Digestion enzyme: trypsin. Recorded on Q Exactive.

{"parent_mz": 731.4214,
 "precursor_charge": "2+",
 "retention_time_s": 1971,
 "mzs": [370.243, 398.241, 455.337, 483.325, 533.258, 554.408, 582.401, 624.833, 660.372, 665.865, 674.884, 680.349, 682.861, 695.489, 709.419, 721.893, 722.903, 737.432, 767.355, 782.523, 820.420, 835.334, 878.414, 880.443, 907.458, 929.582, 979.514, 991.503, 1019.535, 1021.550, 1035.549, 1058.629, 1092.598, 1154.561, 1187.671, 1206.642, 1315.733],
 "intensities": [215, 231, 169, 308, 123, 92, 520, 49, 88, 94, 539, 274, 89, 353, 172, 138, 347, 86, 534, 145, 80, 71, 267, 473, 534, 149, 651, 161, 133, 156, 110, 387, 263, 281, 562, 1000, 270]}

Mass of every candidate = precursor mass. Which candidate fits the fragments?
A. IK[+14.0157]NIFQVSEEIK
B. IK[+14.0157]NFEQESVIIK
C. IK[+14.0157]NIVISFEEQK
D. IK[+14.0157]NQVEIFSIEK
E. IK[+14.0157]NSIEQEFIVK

C

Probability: 90%
Ions assigned: [(533.258, "y4"), (767.355, "y6"), (880.443, "y7"), (979.514, "y8"), (1092.598, "y9"), (1206.642, "y10"), (674.884, "y11++"), (370.243, "b3"), (483.325, "b4"), (582.401, "b5"), (695.489, "b6"), (782.523, "b7"), (929.582, "b8"), (1058.629, "b9"), (1187.671, "b10"), (1315.733, "b11"), (665.865, "y11-H2O++"), (455.337, "a4"), (554.408, "a5"), (722.903, "parent-NH3++")]